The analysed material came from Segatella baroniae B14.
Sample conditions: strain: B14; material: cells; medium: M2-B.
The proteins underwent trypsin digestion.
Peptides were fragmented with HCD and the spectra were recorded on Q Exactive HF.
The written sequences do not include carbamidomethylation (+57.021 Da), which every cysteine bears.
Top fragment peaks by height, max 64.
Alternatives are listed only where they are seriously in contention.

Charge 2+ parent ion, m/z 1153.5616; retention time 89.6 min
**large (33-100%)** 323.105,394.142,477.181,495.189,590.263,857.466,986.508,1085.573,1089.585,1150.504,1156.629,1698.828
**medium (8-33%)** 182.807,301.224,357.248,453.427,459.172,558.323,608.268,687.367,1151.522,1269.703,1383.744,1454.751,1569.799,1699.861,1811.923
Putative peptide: [+27.9949]-MYATIEDANLAVEGIENSPIK, probability 90%
Modifications: formylation on the N-terminus; Molecular formula: C100H160N24O36S; Monoisotopic mass: 2305.1148 Da; Precursor error: -2.7 ppm; Share of listed intensity explained: 81%; Backbone bonds with an ion: 14 of 20; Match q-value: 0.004; From protein: Putative RagB/SusD domain protein (PBR_0605, D8DZJ9); Location: 112-132; Taxon: Segatella baroniae; Stretches of unproven order: M1-Y2, D7-A8, G14-I15, N17-S18, P19-K21
Fragment matches: {"b(4)-H2O": 477.181, "b(5)-H2O": 590.263, "y(11)": 1156.629, "y(9)": 986.508, "b(10)": 1150.504, "y(10)": 1085.573, "b(3)": 394.142, "y(8)": 857.466, "y(16)": 1698.828, "b(2)": 323.105, "b(4)": 495.189, "y(13)": 1383.744, "y(3)": 357.248, "y(15)": 1569.799, "y(12)": 1269.703, "y(6)": 687.367, "b(5)": 608.268, "y(5)": 558.323, "y(17)": 1811.923}